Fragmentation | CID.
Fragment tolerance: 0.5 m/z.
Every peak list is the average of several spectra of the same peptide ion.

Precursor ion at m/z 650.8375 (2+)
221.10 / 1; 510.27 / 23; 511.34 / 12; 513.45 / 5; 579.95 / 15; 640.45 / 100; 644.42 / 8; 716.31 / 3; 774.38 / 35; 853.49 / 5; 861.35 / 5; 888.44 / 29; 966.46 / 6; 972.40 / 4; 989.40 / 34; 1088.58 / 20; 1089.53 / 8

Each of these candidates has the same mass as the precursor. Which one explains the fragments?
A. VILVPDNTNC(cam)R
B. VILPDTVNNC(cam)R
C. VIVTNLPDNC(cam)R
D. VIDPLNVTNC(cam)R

C, peptide VIVTNLPDNC(cam)R. How many b and y ions does each candidate match? 2 for A, 2 for B, 6 for C and 2 for D.

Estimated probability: 99%
Explained peaks: y6 = 774.38, y7 +N = 888.44, y8 +T = 989.40, y9 +V = 1088.58, b6 = 640.45, b9 +PDN = 966.46, y5-NH3 = 644.42, y8-NH3 = 972.40, b5-NH3 = 510.27, y9 iso1 = 1089.53